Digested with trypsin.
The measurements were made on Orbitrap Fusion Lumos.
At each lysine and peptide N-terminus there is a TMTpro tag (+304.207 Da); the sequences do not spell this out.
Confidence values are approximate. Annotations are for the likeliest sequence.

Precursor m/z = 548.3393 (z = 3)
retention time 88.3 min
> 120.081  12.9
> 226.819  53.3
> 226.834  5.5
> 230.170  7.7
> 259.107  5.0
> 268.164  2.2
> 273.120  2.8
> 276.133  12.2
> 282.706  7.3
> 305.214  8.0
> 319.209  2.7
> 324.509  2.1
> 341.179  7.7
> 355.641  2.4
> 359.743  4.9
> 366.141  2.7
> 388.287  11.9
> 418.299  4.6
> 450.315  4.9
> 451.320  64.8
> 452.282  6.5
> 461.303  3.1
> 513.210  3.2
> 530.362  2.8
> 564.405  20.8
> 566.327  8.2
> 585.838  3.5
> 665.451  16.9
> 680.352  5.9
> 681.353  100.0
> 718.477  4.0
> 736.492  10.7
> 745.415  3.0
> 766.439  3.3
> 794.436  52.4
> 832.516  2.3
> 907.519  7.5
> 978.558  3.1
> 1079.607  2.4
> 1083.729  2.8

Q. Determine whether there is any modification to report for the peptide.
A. None to report.

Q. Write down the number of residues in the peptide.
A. Length: 9 residues.

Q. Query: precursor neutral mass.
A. Mass (neutral) 1641.996 Da, computed as (m/z − 1.00728) × 3.

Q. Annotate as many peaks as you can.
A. 451.320 y1 +K | 564.405 y2 +L | 282.706 y2^2 | 665.451 y3 +T | 736.492 y4 +A | 452.282 b1 +F | 566.327 b2 +N | 681.353 b3 +D | 794.436 b4 +L | 907.519 b5 +L | 978.558 b6 +A | 1079.607 b7 +T | 718.477 y4-18 | 359.743 y4-18^2 | 766.439 a4 | 120.081 imm. F | 305.214 intact tag

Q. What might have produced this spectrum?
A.
1. FNDLLATLK - 0.99

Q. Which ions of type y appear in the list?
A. y1, y2, y3 and y4.

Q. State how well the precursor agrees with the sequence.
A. theoretical_mz=548.3390; error=+0.6 ppm.

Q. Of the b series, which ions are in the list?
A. b1, b2, b3, b4, b5, b6 and b7.